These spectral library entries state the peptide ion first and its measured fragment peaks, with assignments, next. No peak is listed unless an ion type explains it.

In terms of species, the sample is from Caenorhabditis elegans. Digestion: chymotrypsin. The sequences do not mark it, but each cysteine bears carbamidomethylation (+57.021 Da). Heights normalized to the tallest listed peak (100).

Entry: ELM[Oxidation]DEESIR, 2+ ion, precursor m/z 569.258
175.119 25 y1
201.124 34 internal SI
215.139 43 a2
225.124 7 b2-H2O
243.134 6 b2
263.070 12 internal M[Oxidation]D
288.204 8 y2
308.161 11 y5-H2O(2+)
372.159 36 b3-H2O
375.236 37 y3
376.155 7 internal LM[Oxidation]D
486.268 9 y4-H2O
487.187 10 b4-H2O
504.279 58 y4
615.311 17 y5-H2O
633.321 52 y5
730.338 11 y6-H2O
748.348 100 y6
831.386 68 y7-CH4SO
895.385 25 y7
Est. probability: 0.99

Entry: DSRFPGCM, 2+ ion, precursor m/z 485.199
104.053 25 imm(M)
120.081 73 imm(F)
133.043 48 imm(C(cam))
150.058 63 y1
292.079 17 y2-H2O
310.089 22 y2
342.140 16 b3-NH3
359.168 57 b3
478.242 34 a4
506.236 59 b4
632.316 31 a6
660.312 100 b6
792.346 32 a7
820.341 28 b7
Est. probability: 0.99

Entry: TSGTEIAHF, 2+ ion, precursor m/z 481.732
102.055 13 imm(E)
110.071 38 imm(H)
120.081 17 imm(F)
145.061 7 internal SG
159.076 8 internal GT
161.092 76 a2
166.086 19 y1
171.077 18 b2-H2O
189.087 44 b2
209.104 31 internal AH
228.098 21 b3-H2O
270.109 8 internal GTE-H2O
285.135 14 y2-H2O
288.120 12 internal GTE
303.146 100 y2
322.188 9 internal IAH
374.183 34 y3
487.267 17 y4
598.299 7 y5-H2O
616.309 13 y5
717.359 7 y6
756.370 14 y7-H2O
774.380 19 y7
861.412 7 y8
Est. probability: 0.99

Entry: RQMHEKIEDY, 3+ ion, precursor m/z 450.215
136.076 100 imm(Y)
182.081 77 y1
277.137 19 b4(2+)
285.168 18 b2
388.213 25 a3
416.208 30 b3
525.272 35 a4
526.771 11 b8(2+)
553.268 33 b4
654.315 19 a5
682.310 68 b5
810.406 44 b6
905.481 35 b7-H2O
923.490 23 b7
Est. probability: 0.99